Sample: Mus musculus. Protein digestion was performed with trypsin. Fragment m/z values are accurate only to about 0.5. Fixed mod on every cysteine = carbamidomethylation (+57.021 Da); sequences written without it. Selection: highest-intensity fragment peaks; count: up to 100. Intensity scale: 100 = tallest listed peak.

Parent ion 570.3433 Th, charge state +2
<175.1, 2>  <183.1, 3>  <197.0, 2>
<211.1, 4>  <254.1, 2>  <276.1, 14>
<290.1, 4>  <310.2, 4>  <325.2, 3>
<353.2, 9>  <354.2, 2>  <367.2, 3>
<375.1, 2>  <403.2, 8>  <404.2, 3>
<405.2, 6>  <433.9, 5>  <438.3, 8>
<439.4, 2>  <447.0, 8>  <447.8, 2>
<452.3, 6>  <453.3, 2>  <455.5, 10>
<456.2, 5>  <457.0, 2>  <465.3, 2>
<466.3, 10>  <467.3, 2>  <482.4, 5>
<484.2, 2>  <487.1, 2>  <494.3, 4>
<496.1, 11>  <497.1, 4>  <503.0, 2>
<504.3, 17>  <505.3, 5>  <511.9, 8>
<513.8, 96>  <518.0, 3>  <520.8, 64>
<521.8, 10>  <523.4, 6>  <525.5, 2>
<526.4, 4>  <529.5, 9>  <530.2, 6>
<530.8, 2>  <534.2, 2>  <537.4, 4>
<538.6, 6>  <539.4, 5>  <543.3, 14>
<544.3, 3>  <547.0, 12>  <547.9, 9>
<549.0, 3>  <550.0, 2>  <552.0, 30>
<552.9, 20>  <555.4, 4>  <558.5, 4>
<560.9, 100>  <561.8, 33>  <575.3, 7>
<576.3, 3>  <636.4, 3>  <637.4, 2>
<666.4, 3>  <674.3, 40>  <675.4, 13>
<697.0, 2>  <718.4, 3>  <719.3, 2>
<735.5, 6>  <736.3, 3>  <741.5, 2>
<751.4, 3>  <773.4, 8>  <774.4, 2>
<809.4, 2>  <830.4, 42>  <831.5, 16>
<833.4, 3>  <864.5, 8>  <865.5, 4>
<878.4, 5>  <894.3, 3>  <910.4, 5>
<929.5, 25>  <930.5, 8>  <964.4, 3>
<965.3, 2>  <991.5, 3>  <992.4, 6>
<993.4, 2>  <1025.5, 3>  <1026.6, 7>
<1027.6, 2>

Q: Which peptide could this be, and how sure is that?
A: IPVGVVAVETR
Confidence: near certain, 99%
Could also be: none found

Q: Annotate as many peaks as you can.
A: parent-H2O 2+ at 560.9 | y10 2+ at 513.8 | y8 at 830.4 | y6 at 674.3 | y9 at 929.5 | y4 at 504.3 | y8 isotope at 831.5 | y2 at 276.1 | y6 isotope at 675.4 | b5 at 466.3 | b9 at 864.5 | a5 at 438.3 | y9 isotope at 930.5 | y7 at 773.4 | y5 at 575.3 | y10 at 1026.6 | y3 at 405.2 | b8 at 735.5 | y4 isotope at 505.3 | b2 at 211.1 | a6 at 537.4 | b3 at 310.2 | b9 isotope at 865.5 | b8 isotope at 736.3 | y5 isotope at 576.3 | a2 at 183.1 | b4 at 367.2 | b7 at 636.4 | y1 at 175.1 | b5 isotope at 467.3 | y10 isotope at 1027.6 | y7 isotope at 774.4

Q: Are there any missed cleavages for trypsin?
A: No.

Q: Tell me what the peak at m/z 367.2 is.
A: At m/z 367.2: b4, corresponding to the first 4 residues (IPVG), charge 1+.